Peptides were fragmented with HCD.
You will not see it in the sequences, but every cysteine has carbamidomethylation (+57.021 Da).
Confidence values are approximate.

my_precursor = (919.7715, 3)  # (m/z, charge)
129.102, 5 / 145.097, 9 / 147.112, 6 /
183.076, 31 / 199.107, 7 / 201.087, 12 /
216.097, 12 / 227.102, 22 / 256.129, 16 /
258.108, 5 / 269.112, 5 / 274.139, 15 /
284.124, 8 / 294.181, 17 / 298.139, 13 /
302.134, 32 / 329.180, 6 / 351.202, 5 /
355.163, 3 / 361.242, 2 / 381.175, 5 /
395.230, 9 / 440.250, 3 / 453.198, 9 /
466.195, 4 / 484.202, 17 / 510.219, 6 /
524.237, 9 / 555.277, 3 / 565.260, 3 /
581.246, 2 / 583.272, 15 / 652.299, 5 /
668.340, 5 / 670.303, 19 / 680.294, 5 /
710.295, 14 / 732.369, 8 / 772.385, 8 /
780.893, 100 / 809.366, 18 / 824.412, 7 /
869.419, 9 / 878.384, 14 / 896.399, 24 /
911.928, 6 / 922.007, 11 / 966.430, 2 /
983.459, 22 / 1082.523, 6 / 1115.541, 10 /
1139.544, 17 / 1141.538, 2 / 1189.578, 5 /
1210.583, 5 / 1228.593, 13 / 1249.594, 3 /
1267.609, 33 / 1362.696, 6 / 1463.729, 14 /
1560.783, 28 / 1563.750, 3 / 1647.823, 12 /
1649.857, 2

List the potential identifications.
(+42.01)-SATPEPEAGEVSPPVGAGVNSNSWTFK
Confidence in the match: secure
Other candidates: none close

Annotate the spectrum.
129.102: y1-H2O | 147.112: y1 | 183.076: b2-H2O | 199.107: int(TP) | 201.087: b2 | 227.102: int(PE) | 258.108: int(EAG) | 274.139: a3 | 284.124: b3-H2O | 294.181: y2 | 298.139: int(PEA) | 302.134: b3 | 351.202: int(PPVG) | 355.163: int(PEAG) | 381.175: b4-H2O | 395.230: y3 | 453.198: int(PEPE) | 484.202: int(PEAGE) | 510.219: b5-H2O | 524.237: int(PEPEA) | 583.272: int(PEAGEV) | 668.340: y5 | 732.369: y14++ | 772.385: y15-NH3++ | 780.893: y15++ | 824.412: y16++ | 869.419: y7 | 966.430: y8-NH3 | 983.459: y8 | 1082.523: y9 | 1115.541: y22++ | 1139.544: y10 | 1210.583: y11 | 1228.593: y24++ | 1249.594: y12-H2O | 1267.609: y12 | 1463.729: y14 | 1560.783: y15 | 1647.823: y16